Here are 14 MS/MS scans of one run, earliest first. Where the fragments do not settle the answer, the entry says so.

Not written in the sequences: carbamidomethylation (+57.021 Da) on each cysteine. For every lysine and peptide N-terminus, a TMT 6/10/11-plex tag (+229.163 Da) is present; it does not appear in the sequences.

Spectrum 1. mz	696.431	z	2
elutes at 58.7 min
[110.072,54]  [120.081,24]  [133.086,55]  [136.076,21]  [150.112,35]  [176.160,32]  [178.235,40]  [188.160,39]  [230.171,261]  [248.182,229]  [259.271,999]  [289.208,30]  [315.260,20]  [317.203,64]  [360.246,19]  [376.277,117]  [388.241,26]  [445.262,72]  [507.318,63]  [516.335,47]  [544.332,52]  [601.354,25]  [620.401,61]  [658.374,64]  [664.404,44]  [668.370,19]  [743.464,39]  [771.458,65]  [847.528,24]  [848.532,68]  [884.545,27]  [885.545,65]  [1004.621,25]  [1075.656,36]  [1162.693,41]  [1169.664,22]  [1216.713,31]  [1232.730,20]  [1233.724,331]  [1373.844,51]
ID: SAGVGGIIMK selected as M+1
Probability correct: 0.99
Lower-ranked matches: nothing close
Modifications: only the fixed ones
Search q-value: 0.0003
Identified fragments: 230.171: cleaved tag, 289.208: a1, 317.203: b1, 360.246: a2, 376.277: y1, 388.241: b2, 445.262: b3, 507.318: y2, 516.335: a4, 544.332: b4, 601.354: b5, 620.401: y3, 658.374: b6, 743.464: a7, 771.458: b7, 847.528: y6, 848.532: y6 M+1, 884.545: b8, 885.545: b8 M+1

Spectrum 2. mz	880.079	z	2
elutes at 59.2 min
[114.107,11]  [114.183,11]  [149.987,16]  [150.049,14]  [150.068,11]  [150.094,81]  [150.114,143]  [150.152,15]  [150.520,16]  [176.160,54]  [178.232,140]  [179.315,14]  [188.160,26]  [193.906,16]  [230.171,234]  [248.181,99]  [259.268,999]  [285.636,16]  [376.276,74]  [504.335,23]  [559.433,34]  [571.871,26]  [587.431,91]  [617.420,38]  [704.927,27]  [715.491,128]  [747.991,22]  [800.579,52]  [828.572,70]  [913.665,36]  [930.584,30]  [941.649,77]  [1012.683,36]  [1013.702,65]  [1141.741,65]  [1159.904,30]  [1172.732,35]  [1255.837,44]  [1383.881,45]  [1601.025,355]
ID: KQIIAELQK selected as M+1
Probability correct: 0.99
Lower-ranked matches: nothing close
Modifications: only the fixed ones
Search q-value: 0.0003
Identified fragments: 230.171: cleaved tag, 376.276: y1, 504.335: y2, 559.433: a1, 587.431: b1, 617.420: y3, 715.491: b2, 800.579: a3, 828.572: b3, 913.665: a4, 930.584: y6, 941.649: b4, 1012.683: b5, 1141.741: b6

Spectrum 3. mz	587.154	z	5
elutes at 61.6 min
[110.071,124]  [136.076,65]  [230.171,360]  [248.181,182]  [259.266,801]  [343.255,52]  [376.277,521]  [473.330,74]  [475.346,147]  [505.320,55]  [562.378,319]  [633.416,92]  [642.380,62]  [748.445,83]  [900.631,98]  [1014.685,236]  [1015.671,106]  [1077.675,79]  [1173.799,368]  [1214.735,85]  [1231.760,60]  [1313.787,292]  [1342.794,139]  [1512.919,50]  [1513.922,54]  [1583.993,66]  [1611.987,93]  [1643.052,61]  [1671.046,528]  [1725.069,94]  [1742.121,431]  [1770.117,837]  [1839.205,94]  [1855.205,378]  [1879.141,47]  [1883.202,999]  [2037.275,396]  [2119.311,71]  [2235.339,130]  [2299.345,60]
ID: ISIKNPSDKVLPGM[Oxidation]N[Deamidated]ASVK
Probability correct: 0.80
Lower-ranked matches: ISIKNPSDKVLPGM[Oxidation]NASVK selected as M+1 (prob. 0.10); none of these (prob. 0.10)
The extra dalton could be deamidation or an isotope peak.
Identified fragments, taking the likeliest candidate: 230.171: cleaved tag, 343.255: b1, 376.277: y1, 475.346: y2, 562.378: y3, 633.416: y4, 748.445: y5, 900.631: b4, 1313.787: b8, 1643.052: a9, 1671.046: b9, 1742.121: a10, 1770.117: b10, 1855.205: a11, 1883.202: b11, 2037.275: b13, 2235.339: b15-CH4SO, 2299.345: b15

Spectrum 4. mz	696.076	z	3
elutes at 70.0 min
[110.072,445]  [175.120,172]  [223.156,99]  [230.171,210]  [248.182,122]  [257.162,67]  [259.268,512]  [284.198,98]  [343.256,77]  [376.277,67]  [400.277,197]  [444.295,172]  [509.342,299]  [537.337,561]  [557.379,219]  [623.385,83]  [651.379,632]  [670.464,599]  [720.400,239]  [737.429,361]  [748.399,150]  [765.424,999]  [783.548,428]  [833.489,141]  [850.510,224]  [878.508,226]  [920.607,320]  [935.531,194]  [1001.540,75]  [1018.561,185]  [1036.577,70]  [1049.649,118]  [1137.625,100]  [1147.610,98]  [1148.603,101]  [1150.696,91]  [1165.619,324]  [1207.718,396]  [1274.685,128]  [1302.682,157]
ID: LGHNNIGTEHILLGLVR selected as M+1
Probability correct: 0.99
Lower-ranked matches: nothing close
Modifications: only the fixed ones
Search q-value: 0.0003
Identified fragments: 110.072: immonium H, 175.120: y1, 230.171: cleaved tag, 257.162: y2-NH3, 284.198: int(LLG), 343.256: b1, 400.277: b2, 444.295: y4, 509.342: a3, 537.337: b3, 557.379: y5, 623.385: a4, 651.379: b4, 670.464: y6, 737.429: a5, 748.399: b5-NH3, 765.424: b5, 783.548: y7, 850.510: a6, 878.508: b6, 920.607: y8, 935.531: b7, 1018.561: b8-H2O, 1036.577: b8, 1049.649: y9, 1137.625: a9, 1147.610: b9-H2O, 1148.603: b9-NH3, 1150.696: y10, 1165.619: b9, 1207.718: y11, 1274.685: a10, 1302.682: b10

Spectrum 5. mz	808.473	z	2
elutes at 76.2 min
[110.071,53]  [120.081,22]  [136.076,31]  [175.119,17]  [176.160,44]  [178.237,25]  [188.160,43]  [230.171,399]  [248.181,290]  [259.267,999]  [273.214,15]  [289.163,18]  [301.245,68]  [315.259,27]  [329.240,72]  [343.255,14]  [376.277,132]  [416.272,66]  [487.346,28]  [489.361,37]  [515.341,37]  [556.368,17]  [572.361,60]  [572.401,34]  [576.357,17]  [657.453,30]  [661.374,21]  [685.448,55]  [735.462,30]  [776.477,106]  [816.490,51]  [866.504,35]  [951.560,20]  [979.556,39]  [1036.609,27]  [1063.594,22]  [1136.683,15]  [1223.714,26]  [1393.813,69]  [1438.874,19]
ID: VSVGIMYM[Oxidation]IK selected as M+1
Probability correct: 0.99
Lower-ranked matches: nothing close
Modifications: oxidation on M8
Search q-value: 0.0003
Identified fragments: 136.076: immonium Y, 230.171: cleaved tag, 301.245: a1, 329.240: b1, 376.277: y1, 416.272: b2, 487.346: a3, 489.361: y2, 515.341: b3, 572.361: b4, 572.401: y3-CH4SO, 657.453: a5, 685.448: b5, 735.462: y4-CH4SO, 816.490: b6, 866.504: y5-CH4SO, 951.560: a7, 979.556: b7, 1036.609: y7-CH4SO

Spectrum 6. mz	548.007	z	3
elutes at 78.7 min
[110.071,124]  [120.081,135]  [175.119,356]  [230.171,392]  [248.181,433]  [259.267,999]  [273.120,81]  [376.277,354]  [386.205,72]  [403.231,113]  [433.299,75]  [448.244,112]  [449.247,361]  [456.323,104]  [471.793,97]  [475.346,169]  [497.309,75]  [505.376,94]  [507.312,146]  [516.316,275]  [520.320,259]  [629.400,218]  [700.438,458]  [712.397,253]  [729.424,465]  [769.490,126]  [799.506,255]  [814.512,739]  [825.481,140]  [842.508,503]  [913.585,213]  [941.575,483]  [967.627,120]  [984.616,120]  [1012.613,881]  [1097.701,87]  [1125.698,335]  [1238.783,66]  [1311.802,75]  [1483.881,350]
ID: RQASGIVAILLDR selected as M+1
Probability correct: 0.99
Lower-ranked matches: nothing close
Modifications: only the fixed ones
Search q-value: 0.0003
Identified fragments: 175.119: y1, 230.171: cleaved tag, 273.120: y2-NH3, 386.205: y3-NH3, 403.231: y3, 497.309: b2-NH3, 516.316: y4, 629.400: y5, 700.438: y6, 712.397: b5-NH3, 729.424: b5, 799.506: y7, 814.512: a6, 825.481: b6-NH3, 842.508: b6, 913.585: a7, 941.575: b7, 984.616: a8, 1012.613: b8, 1097.701: a9, 1125.698: b9, 1238.783: b10

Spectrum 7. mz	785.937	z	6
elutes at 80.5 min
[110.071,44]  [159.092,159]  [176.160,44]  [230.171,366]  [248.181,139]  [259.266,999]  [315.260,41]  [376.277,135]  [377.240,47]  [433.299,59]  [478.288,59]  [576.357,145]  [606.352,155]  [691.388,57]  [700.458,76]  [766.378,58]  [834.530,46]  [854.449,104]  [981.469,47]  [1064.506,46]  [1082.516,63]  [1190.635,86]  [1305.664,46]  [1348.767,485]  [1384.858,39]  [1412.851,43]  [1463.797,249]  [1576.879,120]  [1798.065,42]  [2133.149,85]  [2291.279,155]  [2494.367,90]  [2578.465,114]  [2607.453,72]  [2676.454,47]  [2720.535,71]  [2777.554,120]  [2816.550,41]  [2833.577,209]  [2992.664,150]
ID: FTQCTNTISPEKKPSSILGGWIIN[Deamidated]HKYDAEK selected as M+1
Probability correct: 0.90
Lower-ranked matches: nothing close
Modifications: deamidation on N24
Identified fragments: 110.071: immonium H, 159.092: immonium W, 230.171: cleaved tag, 376.277: y1, 377.240: b1, 478.288: b2, 576.357: y3, 606.352: b3, 691.388: y4, 766.378: b4, 854.449: y5, 981.469: b6, 1064.506: b7-H2O, 1082.516: b7, 1348.767: y7, 1463.797: y8, 1576.879: y9, 2494.367: b16, 2607.453: b17, 2720.535: b18, 2777.554: b19, 2816.550: b20-H2O

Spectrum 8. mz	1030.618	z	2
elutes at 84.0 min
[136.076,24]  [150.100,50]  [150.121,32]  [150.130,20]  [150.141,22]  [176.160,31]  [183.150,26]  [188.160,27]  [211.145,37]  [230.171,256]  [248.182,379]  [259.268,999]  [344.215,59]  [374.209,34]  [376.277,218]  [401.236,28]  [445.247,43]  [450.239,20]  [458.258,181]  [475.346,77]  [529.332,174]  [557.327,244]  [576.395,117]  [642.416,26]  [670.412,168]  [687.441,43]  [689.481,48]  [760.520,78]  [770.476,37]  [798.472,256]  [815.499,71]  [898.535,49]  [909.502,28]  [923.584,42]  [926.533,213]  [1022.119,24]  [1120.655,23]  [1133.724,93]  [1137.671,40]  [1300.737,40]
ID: NGGVLQQPLYALTVK selected as M+1
Probability correct: 0.99
Lower-ranked matches: nothing close
Modifications: only the fixed ones
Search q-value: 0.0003
Identified fragments: 136.076: immonium Y, 183.150: int(PL-CO), 211.145: int(PL), 230.171: cleaved tag, 344.215: b1, 374.209: int(PLY), 376.277: y1, 401.236: b2, 445.247: int(PLYA), 458.258: b3, 475.346: y2, 529.332: a4, 557.327: b4, 576.395: y3, 642.416: a5, 670.412: b5, 689.481: y4, 760.520: y5, 770.476: a6, 798.472: b6, 898.535: a7, 909.502: b7-NH3, 923.584: y6, 926.533: b7, 1133.724: y8

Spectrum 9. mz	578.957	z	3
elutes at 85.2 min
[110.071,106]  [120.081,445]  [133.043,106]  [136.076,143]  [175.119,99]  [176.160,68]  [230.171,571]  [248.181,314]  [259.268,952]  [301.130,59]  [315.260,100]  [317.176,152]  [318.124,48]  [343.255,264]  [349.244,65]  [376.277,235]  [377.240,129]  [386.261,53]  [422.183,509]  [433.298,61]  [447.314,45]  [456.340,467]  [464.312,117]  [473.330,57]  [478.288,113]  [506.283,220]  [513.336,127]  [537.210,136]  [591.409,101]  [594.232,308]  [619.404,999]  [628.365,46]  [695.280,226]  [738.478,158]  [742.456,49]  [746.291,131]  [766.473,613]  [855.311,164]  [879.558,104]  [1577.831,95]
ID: IIYFLCTGN[Deamidated]SCR selected as M+1
Probability correct: 0.90
Lower-ranked matches: nothing close
Modifications: deamidation on N9
Identified fragments: 120.081: immonium F, 133.043: immonium C(cam), 136.076: immonium Y, 175.119: y1, 230.171: cleaved tag, 315.260: a1, 318.124: y2-NH3, 343.255: b1, 422.183: y3, 456.340: b2, 537.210: y4, 591.409: a3, 594.232: y5, 619.404: b3, 695.280: y6, 738.478: a4, 766.473: b4, 855.311: y7, 879.558: b5

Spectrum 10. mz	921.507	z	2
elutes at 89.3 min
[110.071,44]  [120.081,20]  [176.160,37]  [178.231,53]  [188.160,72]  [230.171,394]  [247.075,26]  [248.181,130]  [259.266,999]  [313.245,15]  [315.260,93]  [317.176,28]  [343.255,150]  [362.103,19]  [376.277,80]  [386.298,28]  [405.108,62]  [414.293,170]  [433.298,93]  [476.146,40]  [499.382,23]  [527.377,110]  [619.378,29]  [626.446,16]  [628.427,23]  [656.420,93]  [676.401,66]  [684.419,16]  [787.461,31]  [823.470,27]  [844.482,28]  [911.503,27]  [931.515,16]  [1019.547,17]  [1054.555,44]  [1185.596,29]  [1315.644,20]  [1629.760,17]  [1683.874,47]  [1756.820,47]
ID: LAIEMGSSFGWGK selected as M+1
Probability correct: 0.99
Lower-ranked matches: nothing close
Modifications: only the fixed ones
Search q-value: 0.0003
Identified fragments: 120.081: immonium F, 230.171: cleaved tag, 315.260: a1, 343.255: b1, 376.277: y1, 386.298: a2, 414.293: b2, 433.298: y2, 499.382: a3, 527.377: b3, 619.378: y3, 628.427: a4, 656.420: b4, 676.401: y4, 787.461: b5, 823.470: y5, 844.482: b6, 931.515: b7, 1054.555: y8, 1185.596: y9

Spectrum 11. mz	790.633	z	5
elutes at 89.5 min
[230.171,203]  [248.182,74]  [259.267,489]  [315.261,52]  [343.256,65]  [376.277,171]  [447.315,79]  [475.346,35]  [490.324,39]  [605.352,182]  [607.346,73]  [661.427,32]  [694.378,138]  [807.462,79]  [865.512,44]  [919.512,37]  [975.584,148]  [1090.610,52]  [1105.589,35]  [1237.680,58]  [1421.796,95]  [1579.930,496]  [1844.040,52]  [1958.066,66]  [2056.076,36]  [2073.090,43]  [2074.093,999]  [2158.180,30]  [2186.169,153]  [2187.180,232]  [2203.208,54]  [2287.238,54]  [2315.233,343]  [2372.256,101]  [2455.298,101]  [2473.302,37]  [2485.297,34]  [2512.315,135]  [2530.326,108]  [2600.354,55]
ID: YKDKVCTFNDDIQGTGAVSLAAVLSCAK selected as M+1
Probability correct: 0.99
Lower-ranked matches: nothing close
Modifications: only the fixed ones
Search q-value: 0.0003
Identified fragments: 230.171: cleaved tag, 376.277: y1, 447.315: y2, 607.346: y3, 661.427: b5^2, 694.378: y4, 807.462: y5, 1844.040: b9, 2056.076: b11-H2O, 2074.093: b11, 2187.180: b12, 2287.238: a13, 2315.233: b13, 2372.256: b14, 2455.298: b15-H2O, 2473.302: b15, 2512.315: b16-H2O, 2530.326: b16

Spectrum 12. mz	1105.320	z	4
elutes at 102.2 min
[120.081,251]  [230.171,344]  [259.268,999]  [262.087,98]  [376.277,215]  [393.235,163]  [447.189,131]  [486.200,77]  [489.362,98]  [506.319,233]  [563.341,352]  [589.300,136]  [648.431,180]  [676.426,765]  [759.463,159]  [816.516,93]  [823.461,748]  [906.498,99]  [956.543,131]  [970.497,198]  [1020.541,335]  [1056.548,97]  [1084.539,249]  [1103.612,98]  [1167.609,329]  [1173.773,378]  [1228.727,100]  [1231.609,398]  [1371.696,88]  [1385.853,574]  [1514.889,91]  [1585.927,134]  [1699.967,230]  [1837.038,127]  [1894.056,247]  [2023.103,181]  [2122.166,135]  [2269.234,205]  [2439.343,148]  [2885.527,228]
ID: YIGIM[Oxidation]MN[Deamidated]FFGVPSFEGIFVEGHNAEPDKAQQIK
Probability correct: 0.65
Lower-ranked matches: YIGIM[Oxidation]MNFFGVPSFEGIFVEGHNAEPDKAQQIK selected as M+1 (prob. 0.25)
The extra dalton could be deamidation or an isotope peak.
Identified fragments, taking the likeliest candidate: 120.081: immonium F, 230.171: cleaved tag, 376.277: y1, 393.235: b1, 489.362: y2, 506.319: b2, 563.341: b3, 648.431: a4, 676.426: b4, 759.463: b5-CH4SO, 816.516: y5, 823.461: b5, 1173.773: y6, 1385.853: y8, 1514.889: y9, 1585.927: y10, 1699.967: y11, 1837.038: y12, 1894.056: y13, 2023.103: y14, 2122.166: y15, 2269.234: y16, 2439.343: y18

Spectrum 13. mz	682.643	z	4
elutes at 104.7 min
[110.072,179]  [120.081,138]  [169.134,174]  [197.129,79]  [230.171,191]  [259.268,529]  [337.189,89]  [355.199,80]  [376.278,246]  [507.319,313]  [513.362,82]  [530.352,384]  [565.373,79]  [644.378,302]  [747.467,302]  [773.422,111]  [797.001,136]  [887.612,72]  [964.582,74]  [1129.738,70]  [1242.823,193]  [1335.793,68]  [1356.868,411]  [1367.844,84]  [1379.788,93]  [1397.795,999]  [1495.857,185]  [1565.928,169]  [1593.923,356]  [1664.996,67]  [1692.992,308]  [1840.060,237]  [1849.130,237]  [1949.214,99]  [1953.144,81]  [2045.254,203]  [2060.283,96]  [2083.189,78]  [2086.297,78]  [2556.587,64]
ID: GLLISAIRDNDPVVFLEHMK selected as M+2
Probability correct: 0.90
Lower-ranked matches: nothing close
Modifications: only the fixed ones
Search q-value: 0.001
Identified fragments: 110.072: immonium H, 120.081: immonium F, 169.134: int(PV-CO), 197.129: int(PV), 230.171: cleaved tag, 376.278: y1, 507.319: y2, 513.362: b3, 644.378: y3, 773.422: y4, 1379.788: b11-H2O, 1397.795: b11, 1565.928: a13, 1593.923: b13, 1664.996: a14, 1692.992: b14, 1840.060: b15, 1953.144: b16

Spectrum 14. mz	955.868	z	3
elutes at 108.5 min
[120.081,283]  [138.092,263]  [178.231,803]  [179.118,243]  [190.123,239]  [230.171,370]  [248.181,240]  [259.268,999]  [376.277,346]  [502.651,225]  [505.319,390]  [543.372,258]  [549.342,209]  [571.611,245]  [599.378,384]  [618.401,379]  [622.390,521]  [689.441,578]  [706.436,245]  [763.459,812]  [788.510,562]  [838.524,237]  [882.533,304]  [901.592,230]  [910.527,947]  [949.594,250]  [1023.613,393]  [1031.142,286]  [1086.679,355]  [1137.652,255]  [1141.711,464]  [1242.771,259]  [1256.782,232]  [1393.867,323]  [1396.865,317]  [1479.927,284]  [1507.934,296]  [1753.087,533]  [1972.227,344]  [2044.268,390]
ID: VLTYGFINQQNDPPFIVAIEK selected as M+1
Probability correct: 0.70
Lower-ranked matches: VLTYGFINQQN[Deamidated]DPPFIVAIEK (prob. 0.15); VLTYGFINQQ[Deamidated]NDPPFIVAIEK (prob. 0.05)
The extra dalton could be deamidation or an isotope peak.
Identified fragments, taking the likeliest candidate: 120.081: immonium F, 230.171: cleaved tag, 376.277: y1, 505.319: y2, 543.372: b3, 618.401: y3, 689.441: y4, 706.436: b4, 763.459: b5, 788.510: y5, 882.533: a6, 901.592: y6, 910.527: b6, 1023.613: b7, 1137.652: b8, 1242.771: y9

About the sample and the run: Biological source: Bacillus subtilis PY79. Experimental condition: strain: PY79; material: mature spores; extract: high pH reversed-phase peptide fraction; fraction: 7. Protease: trypsin. The measurements were made on Orbitrap Fusion.